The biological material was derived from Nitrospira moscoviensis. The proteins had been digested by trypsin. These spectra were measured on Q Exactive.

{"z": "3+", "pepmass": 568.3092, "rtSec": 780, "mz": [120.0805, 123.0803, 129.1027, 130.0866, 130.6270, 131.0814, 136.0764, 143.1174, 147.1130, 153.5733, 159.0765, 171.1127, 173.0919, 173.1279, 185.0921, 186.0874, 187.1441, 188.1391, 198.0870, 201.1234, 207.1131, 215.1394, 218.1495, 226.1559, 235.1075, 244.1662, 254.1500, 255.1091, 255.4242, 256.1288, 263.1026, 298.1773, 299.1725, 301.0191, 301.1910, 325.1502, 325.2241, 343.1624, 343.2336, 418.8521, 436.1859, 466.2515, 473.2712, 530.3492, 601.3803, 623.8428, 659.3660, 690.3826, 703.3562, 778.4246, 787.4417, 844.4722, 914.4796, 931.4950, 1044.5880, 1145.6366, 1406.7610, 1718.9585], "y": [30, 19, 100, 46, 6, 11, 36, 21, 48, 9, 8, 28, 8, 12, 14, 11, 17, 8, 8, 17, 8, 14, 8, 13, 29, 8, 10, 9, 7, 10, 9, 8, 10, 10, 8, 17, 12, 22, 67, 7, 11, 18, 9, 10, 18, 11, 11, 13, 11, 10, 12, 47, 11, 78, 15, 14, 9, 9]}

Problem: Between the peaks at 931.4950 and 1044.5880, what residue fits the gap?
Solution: The separation is 113.0930, consistent with leucine or isoleucine (L/I) at residue mass 113.0841.

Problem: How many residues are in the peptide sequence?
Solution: 17 residues long.

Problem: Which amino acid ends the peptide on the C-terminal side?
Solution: Lysine, K.

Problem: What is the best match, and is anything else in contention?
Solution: LGQSATTLSGGEAQRVK, probability 99%

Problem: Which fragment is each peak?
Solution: 129.1027 (y1-H2O), 130.0866 (y1-NH3), 143.1174 (a2), 147.1130 (y1), 171.1127 (b2), 299.1725 (b3), 301.1910 (y5 2+), 466.2515 (y9 2+), 530.3492 (y4), 601.3803 (y5), 623.8428 (y12 2+), 659.3660 (y13 2+), 787.4417 (y7), 844.4722 (y8), 914.4796 (y9-NH3), 931.4950 (y9), 1044.5880 (y10), 1145.6366 (y11)

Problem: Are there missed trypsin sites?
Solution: Missed cleavages: 1; C-terminal to R15.